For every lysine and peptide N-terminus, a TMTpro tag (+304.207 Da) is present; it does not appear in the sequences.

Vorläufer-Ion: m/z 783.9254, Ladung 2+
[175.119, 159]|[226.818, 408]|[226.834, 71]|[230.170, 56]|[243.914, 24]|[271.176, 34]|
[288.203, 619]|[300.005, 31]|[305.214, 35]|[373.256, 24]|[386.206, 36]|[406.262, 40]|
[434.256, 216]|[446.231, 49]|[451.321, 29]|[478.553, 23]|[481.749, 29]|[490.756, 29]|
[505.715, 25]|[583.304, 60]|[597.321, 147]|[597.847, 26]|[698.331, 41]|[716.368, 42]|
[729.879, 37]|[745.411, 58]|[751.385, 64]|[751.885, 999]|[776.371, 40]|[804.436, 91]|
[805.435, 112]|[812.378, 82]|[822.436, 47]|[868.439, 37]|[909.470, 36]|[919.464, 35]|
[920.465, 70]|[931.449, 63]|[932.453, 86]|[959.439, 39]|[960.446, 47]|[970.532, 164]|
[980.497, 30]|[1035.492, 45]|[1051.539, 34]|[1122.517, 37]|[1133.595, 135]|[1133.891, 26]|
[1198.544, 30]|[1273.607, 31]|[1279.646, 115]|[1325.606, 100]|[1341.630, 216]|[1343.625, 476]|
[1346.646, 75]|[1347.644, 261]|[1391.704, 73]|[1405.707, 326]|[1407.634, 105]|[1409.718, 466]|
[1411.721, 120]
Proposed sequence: EYPQSAAIDLR
Estimated confidence: 0.99
Modified residues: only the fixed ones
Formula: C63[13C]7H112N16[15N]2O22
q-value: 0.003
Specificity: one end was not made by the enzyme
Stretches of unproven order: P3-Q4, I8-D9
Peaks accounted for: 175.119 y1; 288.203 y2; 970.532 y9; 1133.595 y10; 434.256 b1; 597.321 b2; 822.436 b4; 909.470 b5; 980.497 b6; 1051.539 b7; 1279.646 b9; 271.176 y2-NH3; 386.206 y3-NH3; 406.262 a1; 305.214 whole tag

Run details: Protease used: trypsin. Acquisition instrument: Orbitrap Fusion Lumos.